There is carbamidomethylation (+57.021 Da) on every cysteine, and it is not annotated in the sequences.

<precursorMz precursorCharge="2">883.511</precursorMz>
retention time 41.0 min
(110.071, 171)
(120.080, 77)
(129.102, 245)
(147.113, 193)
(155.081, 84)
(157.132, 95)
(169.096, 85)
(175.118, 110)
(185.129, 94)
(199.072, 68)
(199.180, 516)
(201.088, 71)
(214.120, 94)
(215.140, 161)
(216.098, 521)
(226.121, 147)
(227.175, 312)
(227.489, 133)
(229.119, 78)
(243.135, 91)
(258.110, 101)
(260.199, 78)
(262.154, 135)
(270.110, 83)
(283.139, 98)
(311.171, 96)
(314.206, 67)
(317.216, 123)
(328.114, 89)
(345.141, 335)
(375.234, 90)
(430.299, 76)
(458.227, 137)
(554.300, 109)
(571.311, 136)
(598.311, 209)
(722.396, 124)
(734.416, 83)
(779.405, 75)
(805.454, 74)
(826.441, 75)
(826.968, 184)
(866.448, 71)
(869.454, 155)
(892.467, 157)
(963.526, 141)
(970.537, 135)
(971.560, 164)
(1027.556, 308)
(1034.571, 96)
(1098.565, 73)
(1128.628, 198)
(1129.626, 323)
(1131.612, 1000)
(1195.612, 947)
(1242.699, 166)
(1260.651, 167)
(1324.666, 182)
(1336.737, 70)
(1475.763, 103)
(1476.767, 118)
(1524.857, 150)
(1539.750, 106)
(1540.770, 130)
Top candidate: none found
Neutral mass: 1765.007 Da

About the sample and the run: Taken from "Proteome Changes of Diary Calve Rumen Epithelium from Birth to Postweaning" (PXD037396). Source organism: Bos taurus. The sample: strain: Holstein; material: rumen epithelium. The peptides result from digestion with trypsin. Acquired on Q Exactive HF with HCD.